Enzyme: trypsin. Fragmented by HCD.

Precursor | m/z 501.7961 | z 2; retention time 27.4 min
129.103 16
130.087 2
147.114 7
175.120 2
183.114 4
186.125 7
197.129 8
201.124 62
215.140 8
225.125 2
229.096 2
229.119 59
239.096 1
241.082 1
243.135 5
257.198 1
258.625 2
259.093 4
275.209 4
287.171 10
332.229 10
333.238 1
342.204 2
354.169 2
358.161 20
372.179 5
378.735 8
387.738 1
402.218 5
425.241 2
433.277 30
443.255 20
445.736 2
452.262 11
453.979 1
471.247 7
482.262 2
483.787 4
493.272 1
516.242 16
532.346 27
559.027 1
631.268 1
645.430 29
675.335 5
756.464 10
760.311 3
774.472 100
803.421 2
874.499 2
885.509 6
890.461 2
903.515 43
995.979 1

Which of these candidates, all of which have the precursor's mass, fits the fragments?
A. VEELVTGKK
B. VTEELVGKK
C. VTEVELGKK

A, that is, VEELVTGKK. The b and y ion matches total 13 for A, 6 for B and 6 for C.

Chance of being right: 0.99
Matched peaks: y(1) 147.114, y(2) 275.209, y(3) 332.229, y(4) 433.277, y(5) 532.346, y(6) 645.430, y(7) 774.472, y(7)++ 387.738, y(8) 903.515, y(8)++ 452.262, b(2) 229.119, b(3) 358.161, b(4) 471.247, y(1)-H2O 129.103, y(1)-NH3 130.087, y(2)-H2O 257.198, y(7)-H2O 756.464, y(7)-H2O++ 378.735, y(8)-H2O 885.509, y(8)-H2O++ 443.255, a(2) 201.124, int GK 186.125, int EL-CO 215.140, int EL-H2O 225.125, int EE-H2O 241.082, int EL 243.135, int EE 259.093, int TGK 287.171, int ELV 342.204, int EEL-H2O 354.169, int EEL 372.179